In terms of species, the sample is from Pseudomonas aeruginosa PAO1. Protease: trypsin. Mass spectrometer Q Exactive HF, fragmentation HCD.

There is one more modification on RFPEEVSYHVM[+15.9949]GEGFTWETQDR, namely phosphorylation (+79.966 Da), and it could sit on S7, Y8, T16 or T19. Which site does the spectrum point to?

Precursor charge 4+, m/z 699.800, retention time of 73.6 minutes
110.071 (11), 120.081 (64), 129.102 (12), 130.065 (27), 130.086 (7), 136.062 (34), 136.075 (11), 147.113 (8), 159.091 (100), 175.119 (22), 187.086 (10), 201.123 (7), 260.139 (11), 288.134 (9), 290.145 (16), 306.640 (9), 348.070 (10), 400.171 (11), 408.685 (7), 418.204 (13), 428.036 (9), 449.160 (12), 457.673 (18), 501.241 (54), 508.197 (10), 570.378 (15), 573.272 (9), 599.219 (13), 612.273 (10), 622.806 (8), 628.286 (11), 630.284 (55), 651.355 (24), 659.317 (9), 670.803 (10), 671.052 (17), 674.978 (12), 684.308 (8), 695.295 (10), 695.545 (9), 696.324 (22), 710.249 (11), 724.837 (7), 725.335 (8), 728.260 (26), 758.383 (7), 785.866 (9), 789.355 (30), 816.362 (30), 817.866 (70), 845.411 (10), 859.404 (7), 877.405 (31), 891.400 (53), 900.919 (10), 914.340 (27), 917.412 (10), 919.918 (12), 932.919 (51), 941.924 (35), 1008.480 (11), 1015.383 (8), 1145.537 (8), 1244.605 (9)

On the basis of y5 at 728.260, y6 at 914.340 and b16++ at 941.924, the site that fits is T19, not T16. The assignment to T19 agrees with b14++ at 817.866, b15++ at 891.400 and b16++ at 941.924, while the assignment to Y8 does not. b14++ at 817.866, b15++ at 891.400 and b16++ at 941.924 can be matched with the modification on T19, but not with it on S7. The peptide is RFPEEVSYHVM[+15.9949]GEGFTWET[+79.9663]QDR; the site is T19.

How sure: 99%
Fragment annotation:
y1	175.119
y2	290.145
y3	418.204
y4	599.219
y5	728.260
y6	914.340
y6++	457.673
y7	1015.383
y7++	508.197
b5	659.317
b6	758.383
b7	845.411
b8	1008.480
b9	1145.537
b9++	573.272
b10	1244.605
b10++	622.806
b11++	696.324
b12++	724.837
b13++	789.355
b14++	817.866
b15++	891.400
b16++	941.924
b16+++	628.286
y4-H3PO4	501.241
y5-H3PO4	630.284
y5-H2O	710.249
y6-H3PO4	816.362
y6-H3PO4++	408.685
y6-NH3++	449.160
y7-H3PO4	917.412
b16-H2O++	932.919
precursor-H2O++++	695.295
precursor-NH3++++	695.545
internal-TW-CO	260.139
internal-TW	288.134
H immonium	110.071
F immonium	120.081
Y immonium	136.075
W immonium	159.091
b12++ M+1	725.335